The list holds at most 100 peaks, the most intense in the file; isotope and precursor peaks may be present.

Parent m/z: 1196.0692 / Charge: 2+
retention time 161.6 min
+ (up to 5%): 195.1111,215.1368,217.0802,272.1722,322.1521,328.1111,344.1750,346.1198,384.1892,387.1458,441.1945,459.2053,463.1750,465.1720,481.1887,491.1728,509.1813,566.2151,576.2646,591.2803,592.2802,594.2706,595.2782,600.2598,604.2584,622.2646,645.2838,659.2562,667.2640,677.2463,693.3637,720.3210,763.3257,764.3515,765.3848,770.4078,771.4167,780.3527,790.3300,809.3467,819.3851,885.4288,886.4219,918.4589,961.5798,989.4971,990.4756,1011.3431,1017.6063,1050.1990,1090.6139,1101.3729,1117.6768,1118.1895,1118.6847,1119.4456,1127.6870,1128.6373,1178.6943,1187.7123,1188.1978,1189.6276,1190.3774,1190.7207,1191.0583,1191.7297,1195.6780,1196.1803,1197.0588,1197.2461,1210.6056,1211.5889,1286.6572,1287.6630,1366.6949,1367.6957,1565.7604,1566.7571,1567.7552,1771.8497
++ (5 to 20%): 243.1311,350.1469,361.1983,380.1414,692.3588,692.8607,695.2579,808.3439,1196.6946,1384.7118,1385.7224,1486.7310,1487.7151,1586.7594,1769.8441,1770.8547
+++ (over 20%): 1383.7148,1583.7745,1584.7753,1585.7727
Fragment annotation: 195.1111 int PP; 215.1368 a2; 217.0802 int TD; 243.1311 b2; 322.1521 int YW-CO; 328.1111 int ETD-H2O; 344.1750 b3; 346.1198 int ETD; 350.1469 int YW; 361.1983 y2; 380.1414 int TDY; 387.1458 int WPC; 441.1945 b4-H2O; 459.2053 b4; 465.1720 int DYW; 509.1813 int ETDY; 566.2151 int TDYW; 591.2803 y4; 592.2802 y4 iso1; 594.2706 a5; 595.2782 a5 iso1; 604.2584 b5-H2O; 622.2646 b5; 692.3588 y12^2; 692.8607 y12^2 iso1; 693.3637 y12^2 iso2; 720.3210 y5; 780.3527 a6; 790.3300 b6-H2O; 808.3439 b6; 809.3467 b6 iso1; 819.3851 y6; 885.4288 y15^2; 918.4589 y7; 989.4971 y8; 1189.6276 y10; 1286.6572 y11; 1287.6630 y11 iso1; 1366.6949 y12-NH3; 1367.6957 y12-NH3 iso1; 1383.7148 y12; 1384.7118 y12 iso1; 1385.7224 y12 iso2; 1486.7310 y13; 1565.7604 y14-H2O; 1566.7571 y14-NH3; 1567.7552 y14-NH3 iso1; 1583.7745 y14; 1584.7753 y14 iso1; 1585.7727 y14 iso2; 1769.8441 y15; 1770.8547 y15 iso1; 1771.8497 y15 iso2
Possible identities: {"IETDYWPCPPSLAVVETEWR": 0.99}
Modified residues: none
Calculated mass: 2390.1253 Da
Matched intensity: 80%
Backbone bonds with an ion: 15 of 19
Residues whose order the peaks leave open: I1-E2, S11-L12, T17-E18, W19-R20

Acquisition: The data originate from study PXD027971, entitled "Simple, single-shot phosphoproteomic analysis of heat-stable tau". Species listed for the study: Macaca mulatta and Rattus norvegicus. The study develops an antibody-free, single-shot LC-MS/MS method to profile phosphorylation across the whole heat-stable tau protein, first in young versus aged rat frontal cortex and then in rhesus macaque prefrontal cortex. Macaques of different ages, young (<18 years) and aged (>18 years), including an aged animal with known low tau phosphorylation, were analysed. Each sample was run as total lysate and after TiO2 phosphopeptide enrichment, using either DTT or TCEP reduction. Experimental condition: material: dorsolateral prefrontal cortex; time: 15.5 years of age; age group: young; extract: heat-stable fraction, total lysate (unenriched). Protease: trypsin. Spectrometer: Q Exactive.